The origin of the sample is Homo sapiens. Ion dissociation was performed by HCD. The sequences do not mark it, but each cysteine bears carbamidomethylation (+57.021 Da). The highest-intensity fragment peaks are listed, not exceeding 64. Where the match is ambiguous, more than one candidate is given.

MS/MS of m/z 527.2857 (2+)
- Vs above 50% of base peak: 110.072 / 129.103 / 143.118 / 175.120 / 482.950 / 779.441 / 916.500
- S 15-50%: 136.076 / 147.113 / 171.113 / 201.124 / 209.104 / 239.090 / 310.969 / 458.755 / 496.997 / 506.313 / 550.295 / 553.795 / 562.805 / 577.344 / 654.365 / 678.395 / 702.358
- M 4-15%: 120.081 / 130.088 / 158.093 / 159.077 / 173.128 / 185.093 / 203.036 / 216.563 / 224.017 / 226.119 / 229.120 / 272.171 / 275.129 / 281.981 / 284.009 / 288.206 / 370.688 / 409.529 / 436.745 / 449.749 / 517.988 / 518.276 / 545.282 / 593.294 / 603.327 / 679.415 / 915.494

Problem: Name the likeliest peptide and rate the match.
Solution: HHTTAAFIR - 99%

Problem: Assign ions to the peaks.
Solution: 110.072 imm H, 779.441 y7, 916.500 y8, 175.120 y1, 458.755 y8^2, 678.395 y6, 506.313 y4, 577.344 y5, 120.081 imm F, 449.749 y8-H2O^2, 288.206 y2, 518.276 precursor-H2O^2, 275.129 b2, 158.093 y1-NH3

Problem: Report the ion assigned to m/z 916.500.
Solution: m/z 916.500 is identified as y8, representing the last 8 residues (HTTAAFIR), charge 1+.

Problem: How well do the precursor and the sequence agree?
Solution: The error is +5.0 ppm, given a calculated m/z of 527.2831.

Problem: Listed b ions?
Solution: b2.

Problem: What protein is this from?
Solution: 26S proteasome regulatory subunit 6B (PSMC4, P43686), residues 221 to 229.